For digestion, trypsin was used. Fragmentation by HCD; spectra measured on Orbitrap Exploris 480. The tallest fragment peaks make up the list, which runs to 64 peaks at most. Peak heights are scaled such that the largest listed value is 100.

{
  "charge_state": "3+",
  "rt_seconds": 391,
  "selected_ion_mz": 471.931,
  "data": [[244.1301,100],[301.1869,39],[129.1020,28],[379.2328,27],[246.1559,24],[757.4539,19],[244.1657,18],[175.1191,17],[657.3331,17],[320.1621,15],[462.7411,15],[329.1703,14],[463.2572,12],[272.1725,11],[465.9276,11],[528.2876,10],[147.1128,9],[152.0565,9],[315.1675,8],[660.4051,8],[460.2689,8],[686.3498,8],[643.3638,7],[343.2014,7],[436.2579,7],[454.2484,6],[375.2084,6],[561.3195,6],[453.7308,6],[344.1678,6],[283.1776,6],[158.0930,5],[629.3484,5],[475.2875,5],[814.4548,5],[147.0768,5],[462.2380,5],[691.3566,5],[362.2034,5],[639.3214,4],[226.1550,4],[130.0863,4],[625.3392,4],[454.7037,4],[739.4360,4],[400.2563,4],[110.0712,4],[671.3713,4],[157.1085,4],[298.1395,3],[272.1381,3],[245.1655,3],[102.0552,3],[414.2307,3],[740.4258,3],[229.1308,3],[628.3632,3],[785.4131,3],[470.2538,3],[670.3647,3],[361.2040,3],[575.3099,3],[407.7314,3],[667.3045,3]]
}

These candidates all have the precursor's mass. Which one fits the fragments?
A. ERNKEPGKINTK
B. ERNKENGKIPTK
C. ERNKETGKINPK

Selected: A, ERNKEPGKINTK.

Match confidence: 99%
Marked peaks:
102.0552  a(1)
129.1020  y(1)-H2O
130.0863  y(1)-NH3
147.1128  y(1)
283.1776  internal PGK
320.1621  b(5)-H2O++
329.1703  b(5)++
362.2034  y(3)
379.2328  y(7)++
465.9276  precursor-H2O+++
470.2538  b(8)++
475.2875  y(4)
528.2876  b(4)
575.3099  b(10)-NH3++
625.3392  b(11)-H2O++
639.3214  b(5)-H2O
657.3331  b(5)
660.4051  y(6)
740.4258  y(7)-NH3
757.4539  y(7)